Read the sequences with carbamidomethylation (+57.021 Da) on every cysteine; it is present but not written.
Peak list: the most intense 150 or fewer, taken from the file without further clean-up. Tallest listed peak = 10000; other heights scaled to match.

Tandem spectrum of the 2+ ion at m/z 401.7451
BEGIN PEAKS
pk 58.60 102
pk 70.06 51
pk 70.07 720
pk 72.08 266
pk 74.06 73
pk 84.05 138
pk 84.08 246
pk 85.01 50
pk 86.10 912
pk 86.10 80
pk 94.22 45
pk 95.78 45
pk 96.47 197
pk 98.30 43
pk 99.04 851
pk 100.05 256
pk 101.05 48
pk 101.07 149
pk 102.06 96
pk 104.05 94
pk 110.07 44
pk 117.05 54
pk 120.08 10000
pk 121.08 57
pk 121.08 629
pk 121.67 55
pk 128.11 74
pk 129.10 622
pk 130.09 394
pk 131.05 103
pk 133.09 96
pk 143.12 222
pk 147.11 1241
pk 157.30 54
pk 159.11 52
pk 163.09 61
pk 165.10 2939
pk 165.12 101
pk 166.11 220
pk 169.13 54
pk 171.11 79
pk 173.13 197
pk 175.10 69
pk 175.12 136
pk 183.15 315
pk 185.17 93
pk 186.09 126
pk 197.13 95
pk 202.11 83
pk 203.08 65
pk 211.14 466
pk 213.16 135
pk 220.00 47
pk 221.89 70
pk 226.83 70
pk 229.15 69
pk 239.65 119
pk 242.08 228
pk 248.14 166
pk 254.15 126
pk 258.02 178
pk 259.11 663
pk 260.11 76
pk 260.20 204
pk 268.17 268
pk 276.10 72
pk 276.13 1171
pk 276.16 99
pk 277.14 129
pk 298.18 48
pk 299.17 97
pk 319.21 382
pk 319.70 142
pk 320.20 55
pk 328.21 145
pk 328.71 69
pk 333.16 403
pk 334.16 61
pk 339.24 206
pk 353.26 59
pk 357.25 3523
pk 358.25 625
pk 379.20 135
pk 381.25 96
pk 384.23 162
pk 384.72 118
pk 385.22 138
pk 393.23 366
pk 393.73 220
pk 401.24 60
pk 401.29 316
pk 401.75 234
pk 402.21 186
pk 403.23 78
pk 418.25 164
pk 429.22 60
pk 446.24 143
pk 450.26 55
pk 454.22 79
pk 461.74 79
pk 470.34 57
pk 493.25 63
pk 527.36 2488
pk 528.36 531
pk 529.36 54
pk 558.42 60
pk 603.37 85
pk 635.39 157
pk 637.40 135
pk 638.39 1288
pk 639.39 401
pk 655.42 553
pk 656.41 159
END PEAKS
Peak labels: 120.08: F immonium | 357.25: y3 | 527.36: y5 | 638.39: y6-NH3 | 147.11: y1 | 276.13: b2 | 86.10: L/I immonium | 70.07: P immonium | 259.11: b2-NH3 | 121.08: F immonium M+1 | 358.25: y3 M+1 | 129.10: y1-H2O | 655.42: y6 | 528.36: y5 M+1 | 211.14: int. IP | 333.16: b3 | 639.39: y6-NH3 M+1 | 130.09: y1-NH3 | 393.23: p-NH3++ | 183.15: int. IP-CO | 268.17: int. GIP | 84.08: K-NH3 immonium | 401.75: p++ | 143.12: int. GI-CO | 393.73: p-NH3++ M+1 | 339.24: y3-H2O | 260.20: y2 | 248.14: a2 | 418.25: a4 | 101.07: Q immonium | 328.21: y6++ | 446.24: b4 | 84.05: Q-NH3 immonium | 277.14: b2 M+1 | 299.17: int. QGI | 381.25: int. GIPL | 171.11: int. GI | 260.11: b2-NH3 M+1 | 429.22: b4-NH3 | 470.34: y4 | 529.36: y5 M+2
Candidates, best first:
  FQGIPLK [99%]
Molecular formula: C39H63N9O9
Precursor mass error: +1.0 ppm
Bond coverage: 6 of 6
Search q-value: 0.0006
Source protein: ATP synthase subunit b (WBGene00089743, A0A454Y653)
Protein positions: 54-60
Species: Pristionchus pacificus

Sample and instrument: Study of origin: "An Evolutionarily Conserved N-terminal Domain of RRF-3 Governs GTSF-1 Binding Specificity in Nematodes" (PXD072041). The study covers Caenorhabditis briggsae and Pristionchus pacificus. Gravid adult lysate immunoprecipitation; short SDS-PAGE run, in-gel trypsin digestion, StageTip desalting; nano-LC C18 94 min gradient on Q Exactive Plus, top 10 data-dependent acquisition, label-free quantification with MaxQuant. Sample conditions: material: whole animals (gravid adults); genotype: wild type; treatment: IgG control (rabbit IgG); time: adult; extract: immunoprecipitation. Proteolytic enzyme: trypsin. Instrument: Q Exactive Plus; fragmentation: HCD.